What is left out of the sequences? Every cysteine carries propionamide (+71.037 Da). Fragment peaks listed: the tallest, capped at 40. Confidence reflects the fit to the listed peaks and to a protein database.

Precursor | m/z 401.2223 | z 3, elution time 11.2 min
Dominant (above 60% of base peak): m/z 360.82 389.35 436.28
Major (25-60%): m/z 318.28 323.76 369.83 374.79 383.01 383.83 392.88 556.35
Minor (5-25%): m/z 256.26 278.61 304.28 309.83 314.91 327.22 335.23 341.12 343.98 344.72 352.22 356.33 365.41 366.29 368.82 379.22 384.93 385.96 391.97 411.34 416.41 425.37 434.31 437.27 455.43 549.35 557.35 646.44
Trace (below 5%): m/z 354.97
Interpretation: VRQDGPITSTK
Probability: 99%
Elemental formula: C50H88N16O18; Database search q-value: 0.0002; Order not fixed by the main ion series: V1-R2, Q3-D4, S9-K11
Peak labels: 256.26 b2; 278.61 b5²⁺; 318.28 b6-H2O²⁺ or y3-NH3; 323.76 y6²⁺; 327.22 b6²⁺; 335.23 y3; 352.22 y7²⁺; 356.33 a3; 366.29 b3-H2O; 374.79 b7-H2O²⁺; 383.83 b7²⁺; 425.37 b8-H2O²⁺; 434.31 b8²⁺; 436.28 y4; 437.27 y4 iso1; 549.35 y5; 556.35 b5; 557.35 b5 iso1; 646.44 y6

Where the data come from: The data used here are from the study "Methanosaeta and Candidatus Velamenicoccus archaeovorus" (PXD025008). The sample: run type: fraction series; organism: Methanosaeta and Candidatus Velamenicoccus archaeovorus (enrichment culture); material: cells; medium: methanogenic medium with limonene as carbon source; extract: 10 000 S pellet (10kS cells); fraction: gel slice 02. Proteolysis was carried out with trypsin. Fragmentation by CID; spectra measured on LTQ Orbitrap Velos. The fragment scans are low resolution (about ±0.5 m/z).